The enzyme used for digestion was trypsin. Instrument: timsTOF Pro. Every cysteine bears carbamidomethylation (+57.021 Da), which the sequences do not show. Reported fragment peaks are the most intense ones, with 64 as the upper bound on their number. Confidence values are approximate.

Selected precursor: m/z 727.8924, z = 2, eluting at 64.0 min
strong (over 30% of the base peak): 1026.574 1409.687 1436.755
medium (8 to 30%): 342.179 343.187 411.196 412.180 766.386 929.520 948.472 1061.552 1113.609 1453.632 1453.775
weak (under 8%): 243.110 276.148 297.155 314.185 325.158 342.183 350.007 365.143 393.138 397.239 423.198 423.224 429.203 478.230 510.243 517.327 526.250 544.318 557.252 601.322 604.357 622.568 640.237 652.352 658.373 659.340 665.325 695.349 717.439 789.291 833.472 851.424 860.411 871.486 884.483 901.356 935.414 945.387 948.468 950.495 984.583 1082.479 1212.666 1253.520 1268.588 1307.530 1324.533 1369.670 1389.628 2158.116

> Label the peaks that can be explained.
| m/z | ion |
|---|---|
| 517.327 | y5 |
| 604.357 | y6 +S |
| 717.439 | y7 +L |
| 929.520 | y9 +PD |
| 1026.574 | y10 +P |
| 1113.609 | y11 +S |
| 1212.666 | y12 +V |
| 243.110 | b2 +QN |
| 342.179 | b3 +V |
| 429.203 | b4 +S |
| 526.250 | b5 +P |
| 851.424 | b8 +PDL |
| 411.196 | b4-H2O |
| 412.180 | b4-NH3 |
| 314.185 | a3 |

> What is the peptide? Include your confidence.
QNVSPPDLSGLSLK
Est. probability: 0.99
Next best: none